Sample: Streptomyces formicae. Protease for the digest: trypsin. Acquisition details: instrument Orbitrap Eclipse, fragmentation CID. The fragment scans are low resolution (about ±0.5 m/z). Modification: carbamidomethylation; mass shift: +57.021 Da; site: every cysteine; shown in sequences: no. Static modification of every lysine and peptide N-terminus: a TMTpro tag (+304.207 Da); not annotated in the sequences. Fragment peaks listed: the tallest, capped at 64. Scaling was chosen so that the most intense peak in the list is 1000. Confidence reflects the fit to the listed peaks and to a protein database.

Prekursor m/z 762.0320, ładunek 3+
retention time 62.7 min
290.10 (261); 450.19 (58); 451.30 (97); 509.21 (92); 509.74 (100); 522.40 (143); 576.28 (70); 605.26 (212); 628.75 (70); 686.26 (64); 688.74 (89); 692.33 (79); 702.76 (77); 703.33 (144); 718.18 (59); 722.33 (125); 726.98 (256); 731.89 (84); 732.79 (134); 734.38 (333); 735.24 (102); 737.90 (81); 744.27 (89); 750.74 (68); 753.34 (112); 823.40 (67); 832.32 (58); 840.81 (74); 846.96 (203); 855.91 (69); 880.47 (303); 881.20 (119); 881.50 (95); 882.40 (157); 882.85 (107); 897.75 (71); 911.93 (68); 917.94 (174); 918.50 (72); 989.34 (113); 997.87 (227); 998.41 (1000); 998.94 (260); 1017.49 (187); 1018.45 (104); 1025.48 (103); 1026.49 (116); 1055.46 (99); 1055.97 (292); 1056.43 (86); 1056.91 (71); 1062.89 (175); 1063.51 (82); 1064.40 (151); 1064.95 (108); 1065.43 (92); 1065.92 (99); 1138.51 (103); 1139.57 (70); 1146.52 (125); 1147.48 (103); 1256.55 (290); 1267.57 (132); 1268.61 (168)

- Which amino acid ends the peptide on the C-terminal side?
  Arginine, i.e. R.

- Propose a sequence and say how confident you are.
  NADEYQIEHGTFLGDDR
Confidence in the match: 99%

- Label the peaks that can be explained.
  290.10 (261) y2; 450.19 (58) ?; 451.30 (97) ?; 509.21 (92) y9^2+; 509.74 (100) ?; 522.40 (143) ?; 576.28 (70) ?; 605.26 (212) b3; 628.75 (70) ?; 686.26 (64) ?; 688.74 (89) ?; 692.33 (79) ?; 702.76 (77) ?; 703.33 (144) b9^2+; 718.18 (59) ?; 722.33 (125) y6; 726.98 (256) ?; 731.89 (84) ?; 732.79 (134) ?; 734.38 (333) b4; 735.24 (102) b4 isotope; 737.90 (81) ?; 744.27 (89) ?; 750.74 (68) ?; 753.34 (112) ?; 823.40 (67) y7; 832.32 (58) ?; 840.81 (74) ?; 846.96 (203) ?; 855.91 (69) ?; 880.47 (303) y8; 881.20 (119) ?; 881.50 (95) ?; 882.40 (157) ?; 882.85 (107) ?; 897.75 (71) y15^2+; 911.93 (68) b13^2+; 917.94 (174) ?; 918.50 (72) ?; 989.34 (113) ?; 997.87 (227) ?; 998.41 (1000) b15^2+; 998.94 (260) ?; 1017.49 (187) y9; 1018.45 (104) y9 isotope; 1025.48 (103) b6; 1026.49 (116) ?; 1055.46 (99) ?; 1055.97 (292) b16^2+; 1056.43 (86) ?; 1056.91 (71) ?; 1062.89 (175) ?; 1063.51 (82) ?; 1064.40 (151) ?; 1064.95 (108) ?; 1065.43 (92) ?; 1065.92 (99) ?; 1138.51 (103) b7; 1139.57 (70) b7 isotope; 1146.52 (125) y10; 1147.48 (103) y10 isotope; 1256.55 (290) ?; 1267.57 (132) b8; 1268.61 (168) ?

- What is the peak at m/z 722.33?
  Peak m/z 722.33 -> y6: the last 6 residues (FLGDDR), charge 1+.